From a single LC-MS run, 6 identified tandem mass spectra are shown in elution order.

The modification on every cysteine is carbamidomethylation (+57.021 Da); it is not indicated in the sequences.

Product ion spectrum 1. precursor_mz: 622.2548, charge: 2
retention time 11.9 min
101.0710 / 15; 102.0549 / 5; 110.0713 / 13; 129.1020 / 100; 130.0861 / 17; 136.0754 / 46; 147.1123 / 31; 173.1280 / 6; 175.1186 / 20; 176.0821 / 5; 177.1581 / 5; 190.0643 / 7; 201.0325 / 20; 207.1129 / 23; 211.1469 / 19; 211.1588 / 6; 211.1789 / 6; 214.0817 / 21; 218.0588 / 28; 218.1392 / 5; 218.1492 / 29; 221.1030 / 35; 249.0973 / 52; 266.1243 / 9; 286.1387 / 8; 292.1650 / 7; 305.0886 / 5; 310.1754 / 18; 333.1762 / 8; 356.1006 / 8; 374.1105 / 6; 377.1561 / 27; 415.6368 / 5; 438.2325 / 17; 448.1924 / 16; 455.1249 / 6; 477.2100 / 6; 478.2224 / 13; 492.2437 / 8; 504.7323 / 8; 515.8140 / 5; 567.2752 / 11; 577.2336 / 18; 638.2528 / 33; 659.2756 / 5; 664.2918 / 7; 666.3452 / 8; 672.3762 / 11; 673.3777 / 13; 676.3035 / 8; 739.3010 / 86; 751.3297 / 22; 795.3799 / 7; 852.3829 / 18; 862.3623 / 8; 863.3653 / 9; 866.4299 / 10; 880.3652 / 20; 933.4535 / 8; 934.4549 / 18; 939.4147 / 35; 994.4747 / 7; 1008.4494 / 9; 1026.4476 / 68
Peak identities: [(175.1186, "y1 +R"), (478.2224, "y4 +SSE"), (638.2528, "y5 +C"), (739.3010, "y6 +T"), (852.3829, "y7 +I"), (939.4147, "y8 +S"), (1026.4476, "y9 +S"), (218.0588, "b2 +GC"), (305.0886, "b3 +S"), (374.1105, "b4-H2O"), (190.0643, "a2"), (102.0549, "imm(E)")]
Candidate peptides:
1. GCSSITCSSER, 0.99
Modifications: only the fixed ones
Observed mass: 1242.495 Da
Stretches of unproven order: G1-C2, S8-E10

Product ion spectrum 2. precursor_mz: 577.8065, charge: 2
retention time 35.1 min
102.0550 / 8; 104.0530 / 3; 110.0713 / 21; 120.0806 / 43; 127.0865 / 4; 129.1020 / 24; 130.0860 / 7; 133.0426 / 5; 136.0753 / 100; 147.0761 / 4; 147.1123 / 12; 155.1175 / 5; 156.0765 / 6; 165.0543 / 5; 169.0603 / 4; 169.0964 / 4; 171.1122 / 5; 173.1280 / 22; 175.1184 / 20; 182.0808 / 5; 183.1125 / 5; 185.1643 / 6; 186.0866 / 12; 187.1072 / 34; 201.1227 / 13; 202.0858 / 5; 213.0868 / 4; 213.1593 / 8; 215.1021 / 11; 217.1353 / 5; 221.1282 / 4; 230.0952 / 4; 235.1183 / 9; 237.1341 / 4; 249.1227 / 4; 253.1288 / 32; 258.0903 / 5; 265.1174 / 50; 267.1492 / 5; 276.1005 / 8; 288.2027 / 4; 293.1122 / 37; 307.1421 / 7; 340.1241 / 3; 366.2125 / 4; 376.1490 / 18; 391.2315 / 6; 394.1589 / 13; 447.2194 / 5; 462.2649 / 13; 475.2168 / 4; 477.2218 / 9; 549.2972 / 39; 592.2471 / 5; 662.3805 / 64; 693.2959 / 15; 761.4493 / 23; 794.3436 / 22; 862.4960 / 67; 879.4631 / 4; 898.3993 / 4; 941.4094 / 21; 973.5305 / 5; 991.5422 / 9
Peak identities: [(175.1184, "y1 +R"), (462.2649, "y4 +TSV"), (549.2972, "y5 +S"), (662.3805, "y6 +L"), (761.4493, "y7 +V"), (862.4960, "y8 +T"), (991.5422, "y9 +E"), (293.1122, "b2 +YE"), (394.1589, "b3 +T"), (973.5305, "y9-H2O"), (376.1490, "b3-H2O"), (475.2168, "b4-H2O"), (265.1174, "a2"), (169.0964, "SV-H2O internal"), (173.1280, "TV-CO internal"), (183.1125, "TV-H2O internal"), (185.1643, "VL-CO internal"), (187.1072, "SV internal"), (201.1227, "TV internal"), (213.1593, "VL internal"), (102.0550, "imm(E)"), (136.0753, "imm(Y)")]
Candidate peptides:
1. YETVLSTSVR, 0.99
Modifications: none
Observed mass: 1153.598 Da
Stretches of unproven order: T7-V9

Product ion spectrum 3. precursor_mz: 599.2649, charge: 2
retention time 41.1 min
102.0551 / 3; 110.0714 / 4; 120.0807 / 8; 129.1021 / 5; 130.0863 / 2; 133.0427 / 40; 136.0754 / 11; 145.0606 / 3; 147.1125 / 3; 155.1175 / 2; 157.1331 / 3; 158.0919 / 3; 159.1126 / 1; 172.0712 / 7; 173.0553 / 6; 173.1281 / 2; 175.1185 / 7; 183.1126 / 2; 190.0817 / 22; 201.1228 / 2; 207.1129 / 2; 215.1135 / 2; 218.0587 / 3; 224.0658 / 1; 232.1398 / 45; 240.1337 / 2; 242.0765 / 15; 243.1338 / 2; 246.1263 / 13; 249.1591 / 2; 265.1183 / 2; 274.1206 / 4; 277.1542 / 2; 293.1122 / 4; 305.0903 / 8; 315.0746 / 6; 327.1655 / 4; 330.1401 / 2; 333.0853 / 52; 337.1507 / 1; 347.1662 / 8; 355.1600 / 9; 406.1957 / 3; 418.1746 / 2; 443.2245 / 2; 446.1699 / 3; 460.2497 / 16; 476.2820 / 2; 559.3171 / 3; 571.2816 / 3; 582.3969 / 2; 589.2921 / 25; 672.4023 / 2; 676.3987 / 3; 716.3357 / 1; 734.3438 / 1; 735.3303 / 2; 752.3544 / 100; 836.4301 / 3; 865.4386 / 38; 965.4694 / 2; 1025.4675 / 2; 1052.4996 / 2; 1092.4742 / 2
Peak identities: [(175.1185, "y1 +R"), (232.1398, "y2 +G"), (347.1662, "y3 +D"), (460.2497, "y4 +L"), (589.2921, "y5 +E"), (752.3544, "y6 +Y"), (865.4386, "y7 +I"), (1025.4675, "y8 +C"), (173.0553, "b2 +DG"), (333.0853, "b3 +C"), (446.1699, "b4 +I"), (158.0919, "y1-NH3"), (215.1135, "y2-NH3"), (330.1401, "y3-NH3"), (443.2245, "y4-NH3"), (571.2816, "y5-H2O"), (734.3438, "y6-H2O"), (735.3303, "y6-NH3"), (315.0746, "b3-H2O"), (145.0606, "a2"), (305.0903, "a3"), (418.1746, "a4"), (218.0587, "GC internal"), (243.1338, "EL internal"), (246.1263, "CI-CO internal"), (249.1591, "IY-CO internal"), (265.1183, "YE-CO internal"), (274.1206, "CI internal"), (277.1542, "IY internal"), (293.1122, "YE internal"), (406.1957, "IYE internal"), (102.0551, "imm(E)"), (133.0427, "imm(C(cam))"), (136.0754, "imm(Y)")]
Candidate peptides:
1. DGCIYELDGR, 0.99
Modifications: only the fixed ones
Observed mass: 1196.515 Da
Stretches of unproven order: D1-G2

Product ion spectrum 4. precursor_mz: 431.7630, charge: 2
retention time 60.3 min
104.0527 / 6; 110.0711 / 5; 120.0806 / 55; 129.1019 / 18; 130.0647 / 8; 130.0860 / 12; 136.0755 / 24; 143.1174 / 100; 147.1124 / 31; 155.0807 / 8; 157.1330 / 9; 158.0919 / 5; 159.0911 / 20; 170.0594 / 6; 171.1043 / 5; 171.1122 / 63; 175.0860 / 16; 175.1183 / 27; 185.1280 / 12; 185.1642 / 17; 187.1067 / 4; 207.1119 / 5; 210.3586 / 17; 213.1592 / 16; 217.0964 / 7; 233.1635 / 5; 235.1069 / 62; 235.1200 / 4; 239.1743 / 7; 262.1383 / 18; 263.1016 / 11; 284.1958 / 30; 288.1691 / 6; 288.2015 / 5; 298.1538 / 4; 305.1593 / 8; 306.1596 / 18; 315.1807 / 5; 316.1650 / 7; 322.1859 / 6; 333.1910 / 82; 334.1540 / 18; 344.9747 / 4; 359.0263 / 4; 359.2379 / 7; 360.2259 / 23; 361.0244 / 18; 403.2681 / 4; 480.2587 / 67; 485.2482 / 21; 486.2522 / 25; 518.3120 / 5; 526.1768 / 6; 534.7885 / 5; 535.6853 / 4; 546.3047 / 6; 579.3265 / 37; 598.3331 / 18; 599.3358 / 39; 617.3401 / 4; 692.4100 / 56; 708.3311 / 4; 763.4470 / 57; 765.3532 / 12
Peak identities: [(147.1124, "y1 +K"), (333.1910, "y2 +W"), (480.2587, "y3 +F"), (579.3265, "y4 +V"), (692.4100, "y5 +L"), (763.4470, "y6 +A"), (171.1122, "b2 +VA"), (284.1958, "b3 +L"), (129.1019, "y1-H2O"), (130.0860, "y1-NH3"), (315.1807, "y2-H2O"), (316.1650, "y2-NH3"), (143.1174, "a2"), (157.1330, "AL-CO internal"), (185.1280, "AL internal"), (185.1642, "LV-CO internal"), (213.1592, "LV internal"), (306.1596, "FW-CO internal"), (334.1540, "FW internal"), (360.2259, "LVF internal"), (546.3047, "LVFW internal"), (120.0806, "imm(F)"), (159.0911, "imm(W)")]
Candidate peptides:
1. VALVFWK, 0.99
Modifications: none
Observed mass: 861.511 Da
Stretches of unproven order: none

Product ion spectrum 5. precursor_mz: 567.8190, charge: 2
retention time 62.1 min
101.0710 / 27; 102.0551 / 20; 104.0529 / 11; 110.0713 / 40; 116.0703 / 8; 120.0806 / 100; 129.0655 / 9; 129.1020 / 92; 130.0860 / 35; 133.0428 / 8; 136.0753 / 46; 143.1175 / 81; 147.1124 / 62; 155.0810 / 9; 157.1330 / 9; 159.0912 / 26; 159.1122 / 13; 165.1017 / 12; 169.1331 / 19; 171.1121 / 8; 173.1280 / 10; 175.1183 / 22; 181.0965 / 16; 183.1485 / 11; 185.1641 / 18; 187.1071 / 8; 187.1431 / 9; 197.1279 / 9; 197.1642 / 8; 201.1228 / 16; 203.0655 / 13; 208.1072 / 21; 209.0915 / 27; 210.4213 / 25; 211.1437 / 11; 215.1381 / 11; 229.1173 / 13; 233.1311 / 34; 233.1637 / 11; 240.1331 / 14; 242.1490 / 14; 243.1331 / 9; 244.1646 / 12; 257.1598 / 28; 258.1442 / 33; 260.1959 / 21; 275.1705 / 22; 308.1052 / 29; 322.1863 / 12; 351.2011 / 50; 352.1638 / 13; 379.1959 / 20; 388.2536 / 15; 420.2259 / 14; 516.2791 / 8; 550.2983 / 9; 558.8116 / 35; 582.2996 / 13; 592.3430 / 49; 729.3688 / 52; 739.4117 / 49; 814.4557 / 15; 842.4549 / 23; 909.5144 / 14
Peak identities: [(147.1124, "y1 +K"), (275.1705, "y2 +Q"), (388.2536, "y3 +I"), (592.3430, "y5 +GF"), (739.4117, "y6 +F"), (909.5144, "y8 +GL"), (129.1020, "y1-H2O"), (130.0860, "y1-NH3"), (257.1598, "y2-H2O"), (258.1442, "y2-NH3"), (208.1072, "b2-H2O"), (209.0915, "b2-NH3"), (379.1959, "b4-NH3"), (582.2996, "b6-H2O"), (729.3688, "b7-H2O"), (842.4549, "b8-H2O"), (101.0710, "a1"), (558.8116, "p-H2O^2"), (352.1638, "FGF internal"), (120.0806, "imm(F)")]
Candidate peptides:
1. QPGLFGFIQK, 0.99
Modifications: none
Observed mass: 1133.623 Da
Stretches of unproven order: Q1-P2, G3-L4, G6-F7

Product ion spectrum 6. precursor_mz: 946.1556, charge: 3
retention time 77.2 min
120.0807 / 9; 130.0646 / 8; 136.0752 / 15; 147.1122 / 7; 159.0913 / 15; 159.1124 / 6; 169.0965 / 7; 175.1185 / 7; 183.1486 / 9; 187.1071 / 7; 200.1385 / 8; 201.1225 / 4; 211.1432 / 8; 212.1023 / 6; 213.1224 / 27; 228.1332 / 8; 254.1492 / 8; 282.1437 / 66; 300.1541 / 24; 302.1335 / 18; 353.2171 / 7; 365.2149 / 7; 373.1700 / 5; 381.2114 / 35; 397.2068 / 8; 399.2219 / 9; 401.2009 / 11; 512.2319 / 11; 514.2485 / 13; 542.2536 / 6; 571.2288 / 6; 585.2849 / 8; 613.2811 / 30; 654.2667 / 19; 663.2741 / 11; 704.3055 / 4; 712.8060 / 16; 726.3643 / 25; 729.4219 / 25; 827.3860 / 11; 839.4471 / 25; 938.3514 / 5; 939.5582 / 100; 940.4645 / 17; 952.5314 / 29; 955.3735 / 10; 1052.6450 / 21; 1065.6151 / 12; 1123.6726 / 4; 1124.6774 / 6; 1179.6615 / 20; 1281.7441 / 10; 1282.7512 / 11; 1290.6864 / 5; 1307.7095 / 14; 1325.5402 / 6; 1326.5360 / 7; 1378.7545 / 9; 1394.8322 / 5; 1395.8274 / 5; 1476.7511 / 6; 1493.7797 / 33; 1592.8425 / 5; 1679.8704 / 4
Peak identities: [(175.1185, "y1 +R"), (729.4219, "y7"), (365.2149, "y7^2"), (939.5582, "y9 +PL"), (1052.6450, "y10 +L"), (1123.6726, "y11 +A"), (1281.7441, "y13 +GT"), (1394.8322, "y14 +I"), (228.1332, "b2 +QV"), (955.3735, "b8"), (938.3514, "b8-NH3"), (1325.5402, "b11-H2O"), (200.1385, "a2"), (136.0752, "imm(Y)"), (159.0913, "imm(W)"), (1282.7512, "y13 isotope"), (1326.5360, "b11-H2O isotope"), (1395.8274, "y14 isotope")]
Candidate peptides:
1. QVGYDNDYWTTVIGTALPLPSGILSR, 0.90
Modifications: none
Observed mass: 2835.445 Da
Stretches of unproven order: Q1-V2, G3-Y8, W9-V12, G14-T15, P18-L19, P20-S25

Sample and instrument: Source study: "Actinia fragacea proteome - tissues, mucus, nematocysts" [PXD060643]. The sample was prepared from Actinia fragacea. Experimental condition: material: nematocysts; extract: SDT buffer protein extract, trypsin digest. The protease used was trypsin. Data were collected on Q Exactive HF.